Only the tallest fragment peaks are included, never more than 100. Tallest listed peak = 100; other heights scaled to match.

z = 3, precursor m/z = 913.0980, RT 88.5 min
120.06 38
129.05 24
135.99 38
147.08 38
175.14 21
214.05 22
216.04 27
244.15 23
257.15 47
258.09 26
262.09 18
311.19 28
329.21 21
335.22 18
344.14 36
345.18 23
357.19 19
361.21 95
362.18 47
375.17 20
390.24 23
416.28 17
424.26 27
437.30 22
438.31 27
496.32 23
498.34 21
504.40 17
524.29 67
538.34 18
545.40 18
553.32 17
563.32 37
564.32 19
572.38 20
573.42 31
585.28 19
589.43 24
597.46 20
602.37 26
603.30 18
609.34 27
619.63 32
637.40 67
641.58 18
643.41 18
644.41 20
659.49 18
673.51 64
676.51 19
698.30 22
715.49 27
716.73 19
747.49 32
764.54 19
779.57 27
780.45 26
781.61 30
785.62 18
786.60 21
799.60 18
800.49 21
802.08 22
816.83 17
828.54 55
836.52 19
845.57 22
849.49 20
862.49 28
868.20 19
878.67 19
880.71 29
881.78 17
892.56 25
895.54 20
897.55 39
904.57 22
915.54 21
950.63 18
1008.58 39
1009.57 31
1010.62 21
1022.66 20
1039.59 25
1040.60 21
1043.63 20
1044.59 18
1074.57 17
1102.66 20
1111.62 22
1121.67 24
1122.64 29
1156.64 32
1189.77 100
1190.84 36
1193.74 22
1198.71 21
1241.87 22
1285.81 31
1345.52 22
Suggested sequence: GADKVTASDYLTTEEFM(ox)DAISDTLK, 0.99
Modifications: oxidation on M17; Elemental formula: C117H185N27O46S; Theoretical neutral mass: 2736.2688 Da; Precursor error: +1.2 ppm; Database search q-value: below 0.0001; From protein: isocitrate dehydrogenase (NADP(+)) (TGME49_313140, S8EUA8); Residues: 552-576; Species: Toxoplasma gondii; Observed mass: 2736.272 Da; Residues whose order the peaks leave open: G1-A2, K4-T6, S8-Y10, T12-E14, S21-D22, T23-L24
Identified fragments: 120.06 = F immonium, 129.05 = b2, 135.99 = Y immonium, 147.08 = y1, 244.15 = b3, 361.21 = y3, 545.40 = y5-H2O, 563.32 = y5, 572.38 = b6, 643.41 = b7, 676.51 = y6, 747.49 = y7, 845.57 = b9 or y8-NH3, 862.49 = y8, 1008.58 = b10, 1009.57 = y9, 1010.62 = y9+i, 1022.66 = b19-H2O²⁺, 1121.67 = b11, 1156.64 = y10, 1285.81 = y11

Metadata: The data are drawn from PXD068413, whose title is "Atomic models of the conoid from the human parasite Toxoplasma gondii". Origin (species): Toxoplasma gondii. Proteins were proteolysed with trypsin. Acquired on Orbitrap Eclipse. Fragment masses are of low resolution, good to about 0.5 m/z.